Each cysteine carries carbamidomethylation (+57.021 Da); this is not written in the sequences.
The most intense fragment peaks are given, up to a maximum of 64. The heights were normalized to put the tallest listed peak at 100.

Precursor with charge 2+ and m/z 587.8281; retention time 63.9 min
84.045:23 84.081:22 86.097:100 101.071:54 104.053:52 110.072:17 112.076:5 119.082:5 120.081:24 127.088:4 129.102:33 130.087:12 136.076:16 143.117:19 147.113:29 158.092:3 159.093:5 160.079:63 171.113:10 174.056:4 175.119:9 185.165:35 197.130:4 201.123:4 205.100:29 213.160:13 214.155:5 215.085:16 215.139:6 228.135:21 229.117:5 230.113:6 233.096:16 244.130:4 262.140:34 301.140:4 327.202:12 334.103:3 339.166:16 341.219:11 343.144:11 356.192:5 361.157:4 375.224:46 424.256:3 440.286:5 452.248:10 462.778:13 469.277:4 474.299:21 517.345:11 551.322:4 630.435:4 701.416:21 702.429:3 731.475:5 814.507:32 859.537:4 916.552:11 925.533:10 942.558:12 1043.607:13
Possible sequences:
  MTQLNLVLDK - confident
Modified residues: none
Backbone bonds with an ion: 8 of 9
Source protein: Vitellogenin domain-containing protein (DPMN_085284, A0A9D3YGL5)
Protein's organism: Dreissena polymorpha
Observed mass: 1173.642 Da
Peaks accounted for: 84.045: Q-NH3 immonium, 84.081: K-NH3 immonium, 86.097: L/I immonium, 101.071: Q immonium, 104.053: M immonium, 129.102: y1-H2O, 130.087: y1-NH3, 147.113: y1, 185.165: internal LV-CO, 201.123: internal LD-CO, 205.100: a2, 213.160: internal LV, 215.085: b2-H2O, 228.135: internal LN, 229.117: internal LD, 230.113: internal TQ, 233.096: b2, 244.130: y2-H2O, 262.140: y2, 327.202: internal NLV, 341.219: internal LNL, 343.144: b3-H2O, 356.192: internal QLN, 361.157: b3, 375.224: y3, 440.286: internal LNLV, 462.778: y8-H2O²⁺, 469.277: internal QLNL, 474.299: y4, 701.416: y6, 814.507: y7, 925.533: y8-NH3, 942.558: y8, 1043.607: y9

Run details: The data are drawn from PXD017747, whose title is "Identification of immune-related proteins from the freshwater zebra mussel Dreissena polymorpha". Biological source: Dreissena polymorpha. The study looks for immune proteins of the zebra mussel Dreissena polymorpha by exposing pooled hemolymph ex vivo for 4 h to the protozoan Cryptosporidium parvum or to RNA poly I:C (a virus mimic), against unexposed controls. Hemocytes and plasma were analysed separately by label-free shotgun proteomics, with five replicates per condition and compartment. Protease: trypsin. The data come from Q Exactive HF.